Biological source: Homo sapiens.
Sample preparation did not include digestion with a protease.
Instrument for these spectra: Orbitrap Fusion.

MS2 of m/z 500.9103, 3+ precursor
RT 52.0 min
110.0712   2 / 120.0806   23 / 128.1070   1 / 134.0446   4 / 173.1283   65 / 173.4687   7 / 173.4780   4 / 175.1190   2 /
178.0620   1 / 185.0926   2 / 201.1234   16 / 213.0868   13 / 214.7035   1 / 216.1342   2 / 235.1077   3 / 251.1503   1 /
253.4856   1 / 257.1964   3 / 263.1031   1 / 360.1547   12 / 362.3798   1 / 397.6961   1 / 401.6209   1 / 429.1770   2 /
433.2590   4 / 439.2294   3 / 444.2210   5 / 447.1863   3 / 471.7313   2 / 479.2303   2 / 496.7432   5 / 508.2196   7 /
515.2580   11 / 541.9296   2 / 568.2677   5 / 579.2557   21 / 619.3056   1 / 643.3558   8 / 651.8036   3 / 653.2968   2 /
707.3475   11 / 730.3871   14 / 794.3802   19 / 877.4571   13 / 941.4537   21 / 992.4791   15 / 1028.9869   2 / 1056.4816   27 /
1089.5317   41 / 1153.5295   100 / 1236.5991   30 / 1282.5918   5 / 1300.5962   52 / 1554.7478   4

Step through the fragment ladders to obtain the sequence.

The neutral mass of the precursor (m/z 500.9103, 3+) is 1499.709 Da.

y ions: C-terminus first, starting mass water plus a proton (19.018):
y1 175.1190: +156.1012 = R
y 508.2196: +333.1006 = a gap that could be M(+15.99) + W
y 579.2557: +71.0361 = A
y 941.4537: +362.1980 = a gap that this step does not resolve
y 1056.4816: +115.0279 = D
y 1153.5295: +97.0479 = P
y 1300.5962: +147.0667 = F
Final y -> MH+: 200.12 = a gap that could be L/I + S, or T + V

Start at 1.007 (a proton) and follow the b series from the N-terminus:
b2 201.1234: +200.1161 = a gap that could be L/I + S, or T + V
b 707.3475: +506.2241 = a gap that this step does not resolve
b 794.3802: +87.0327 = S

Given the precursor mass, the b ion at 707.3475 and the y ion at 941.4537 break bonds that are 147.08 apart: F
Given the precursor mass, the b ion at 794.3802 and the y ion at 579.2557 break bonds that are 128.09 apart: K

Together the steps give [200.1161]FPDFSKA[333.1006]R, with each open stretch written as its mass.

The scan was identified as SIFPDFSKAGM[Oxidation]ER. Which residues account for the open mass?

SI accounts for the 200.1161 gap (calc. 200.116).
GM[Oxidation]E accounts for the 333.1006 gap (calc. 333.099).
Whole peptide: calculated 1499.708 Da, measured 1499.709.

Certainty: 0.99
Fragment assignments: 175.1190 [y1] | 508.2196 [y4] | 579.2557 [y5] | 397.6961 [y7 2+] | 941.4537 [y8] | 1056.4816 [y9] | 1153.5295 [y10] | 1300.5962 [y11] | 201.1234 [b2] | 707.3475 [b6] | 794.3802 [b7] | 444.2210 [y4-CH4SO] | 515.2580 [y5-CH4SO] | 643.3558 [y6-CH4SO] | 730.3871 [y7-CH4SO] | 877.4571 [y8-CH4SO] | 992.4791 [y9-CH4SO] | 1089.5317 [y10-CH4SO] | 568.2677 [y10-H2O 2+] | 1236.5991 [y11-CH4SO] | 1282.5918 [y11-H2O] | 173.1283 [a2] | 185.0926 [internal-PD-CO] | 213.0868 [internal-PD] | 216.1342 [internal-SK] | 235.1077 [internal-FS] | 263.1031 [internal-DF] | 360.1547 [internal-FPD] | 447.1863 [internal-PDFS] | 120.0806 [Imm-F]